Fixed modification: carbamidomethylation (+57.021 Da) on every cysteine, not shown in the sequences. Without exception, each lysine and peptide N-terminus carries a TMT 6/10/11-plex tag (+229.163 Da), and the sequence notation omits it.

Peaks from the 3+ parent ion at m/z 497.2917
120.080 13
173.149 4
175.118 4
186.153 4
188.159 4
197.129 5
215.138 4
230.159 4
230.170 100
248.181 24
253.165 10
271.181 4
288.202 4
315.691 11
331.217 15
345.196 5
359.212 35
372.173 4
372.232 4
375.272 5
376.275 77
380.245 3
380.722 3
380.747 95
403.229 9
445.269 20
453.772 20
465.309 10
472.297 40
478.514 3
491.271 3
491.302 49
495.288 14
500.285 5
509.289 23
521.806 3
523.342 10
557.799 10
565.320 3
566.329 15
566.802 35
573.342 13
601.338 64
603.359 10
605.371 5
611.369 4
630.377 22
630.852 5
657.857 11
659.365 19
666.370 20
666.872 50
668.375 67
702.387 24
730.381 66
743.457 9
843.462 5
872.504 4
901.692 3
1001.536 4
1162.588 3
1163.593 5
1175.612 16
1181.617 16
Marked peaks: y1 +K 376.275, y2 +D 491.302, y4++ +LR 380.747, y5++ +E 445.269, y7++ +LE 566.329, b1 +E 359.212, b2 +L 472.297, b3 +E 601.338, b4 +E 730.381, b5 +L 843.462, b6++ +R 500.285, b7++ +D 557.799, y3-NH3 630.377, y3-NH3++ 315.691, y4-NH3 743.457, y4-NH3++ 372.232, y5-NH3 872.504, y6-NH3 1001.536, a1 331.217, a3 573.342, a4 702.387, internal LEE 372.173, whole tag 230.170
Candidate sequences:
#1 ELEELRDK - 99%
Theoretical neutral mass: 1488.8554 Da | Share of listed intensity explained: 60% | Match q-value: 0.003 | From protein: Nuclear mitotic apparatus protein 1 (NUMA1, Q14980) | Location: 277-284 | Organism: Homo sapiens | Order taken from the database: none

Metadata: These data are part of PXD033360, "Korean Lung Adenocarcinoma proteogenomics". Biological source: Homo sapiens. Proteins were proteolysed with trypsin. Instrument: Q Exactive (fragmentation by HCD).